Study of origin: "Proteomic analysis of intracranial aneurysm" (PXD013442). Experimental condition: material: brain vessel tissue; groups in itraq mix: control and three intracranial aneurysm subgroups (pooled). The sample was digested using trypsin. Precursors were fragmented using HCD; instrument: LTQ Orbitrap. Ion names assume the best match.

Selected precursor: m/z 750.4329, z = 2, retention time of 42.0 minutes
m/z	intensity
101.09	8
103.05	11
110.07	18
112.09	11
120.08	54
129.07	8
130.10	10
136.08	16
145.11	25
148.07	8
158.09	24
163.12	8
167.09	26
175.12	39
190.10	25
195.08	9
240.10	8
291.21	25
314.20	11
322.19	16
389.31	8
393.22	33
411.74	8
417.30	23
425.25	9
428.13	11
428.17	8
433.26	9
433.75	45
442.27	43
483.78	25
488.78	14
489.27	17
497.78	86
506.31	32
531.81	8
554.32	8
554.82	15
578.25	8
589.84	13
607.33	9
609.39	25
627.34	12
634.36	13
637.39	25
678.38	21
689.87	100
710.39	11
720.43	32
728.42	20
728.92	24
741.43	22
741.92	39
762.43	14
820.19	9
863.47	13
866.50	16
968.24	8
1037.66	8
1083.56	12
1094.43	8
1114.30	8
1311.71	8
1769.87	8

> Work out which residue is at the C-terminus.
Arginine, symbol R.

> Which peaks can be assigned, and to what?
- y1 +R, 175.12
- y2 +F, 322.19
- y3 +A, 393.22
- y4 +L, 506.31
- y5 +Q, 634.36
- y6 +Q, 762.43
- y7 +T, 863.47
- y9 +GY, 1083.56
- b1 +(+144.10)-K(+144.10), 417.30
- b3 +GY, 637.39
- b5 +TQ, 866.50
- b5++, 433.75
- b6++ +Q, 497.78
- b7++ +L, 554.32
- b8++ +A, 589.84
- y1-NH3, 158.09
- b4-H2O, 720.43
- b6-H2O++, 488.78
- a1, 389.31
- a3, 609.39
- parent-H2O++, 741.43
- parent-NH3++, 741.92
- imm R-NH3, 112.09
- imm F, 120.08
- imm Y, 136.08
- intact tag, 145.11

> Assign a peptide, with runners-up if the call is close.
(+144.10)-K(+144.10)GYTQQLAFR (99%)

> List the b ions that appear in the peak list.
b1, b3, b5, b6, b7 and b8.